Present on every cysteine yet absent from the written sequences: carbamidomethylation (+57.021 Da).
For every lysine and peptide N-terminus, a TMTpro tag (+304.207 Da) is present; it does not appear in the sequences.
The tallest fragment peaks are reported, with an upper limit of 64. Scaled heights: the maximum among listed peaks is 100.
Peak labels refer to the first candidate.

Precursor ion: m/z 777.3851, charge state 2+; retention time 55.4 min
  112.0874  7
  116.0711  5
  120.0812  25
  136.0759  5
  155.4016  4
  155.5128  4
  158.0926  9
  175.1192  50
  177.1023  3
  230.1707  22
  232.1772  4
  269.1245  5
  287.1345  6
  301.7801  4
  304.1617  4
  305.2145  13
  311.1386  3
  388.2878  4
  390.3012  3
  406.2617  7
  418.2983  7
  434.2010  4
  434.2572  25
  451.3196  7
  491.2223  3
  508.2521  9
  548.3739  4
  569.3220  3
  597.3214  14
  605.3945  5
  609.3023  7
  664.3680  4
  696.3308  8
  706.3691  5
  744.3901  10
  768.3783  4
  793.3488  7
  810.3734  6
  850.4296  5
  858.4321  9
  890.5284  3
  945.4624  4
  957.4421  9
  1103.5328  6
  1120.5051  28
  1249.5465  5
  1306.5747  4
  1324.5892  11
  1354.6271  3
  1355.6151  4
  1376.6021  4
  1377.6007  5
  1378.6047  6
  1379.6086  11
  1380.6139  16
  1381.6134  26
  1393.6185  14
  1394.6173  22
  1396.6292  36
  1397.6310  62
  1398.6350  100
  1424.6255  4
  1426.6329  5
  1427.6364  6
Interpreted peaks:
m/z 175.12: y1+
m/z 1120.51: y9+
m/z 120.08: imm. F
m/z 434.26: b1+
m/z 597.32: b2+
m/z 305.21: tag ion
m/z 744.39: b3+
m/z 957.44: y8+
m/z 508.25: y4+
m/z 158.09: y1-NH3+
m/z 858.43: b4+
m/z 696.33: y6+
m/z 793.35: y7-NH3+
m/z 112.09: imm. R-NH3
m/z 406.26: a1+
m/z 609.30: y5+
m/z 1103.53: b7+
m/z 287.13: y2-NH3+
m/z 810.37: y7+
m/z 136.08: imm. Y
m/z 304.16: y2+
m/z 945.46: b5+
m/z 768.38: prec-H2O++
m/z 434.20: y3-NH3+
m/z 569.32: a2+
m/z 491.22: y4-NH3+
Potential peptides:
  EYFNSTGFER, confident
Modified residues: only the fixed ones; Elemental formula: C64[13C]7H101N15[15N]2O22; Calculated monoisotopic mass: 1552.7483 Da; Precursor mass error: +4.7 ppm; Explained intensity: 39%; Cleavages seen: 9 of 9; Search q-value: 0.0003; Neutral mass: 1552.756 Da

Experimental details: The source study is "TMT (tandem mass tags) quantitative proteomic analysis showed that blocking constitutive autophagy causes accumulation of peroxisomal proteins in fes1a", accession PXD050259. Species: Arabidopsis thaliana. The sample: material: seedlings; medium: MS solid medium. Digestion: trypsin. Acquired on Q Exactive HF with HCD.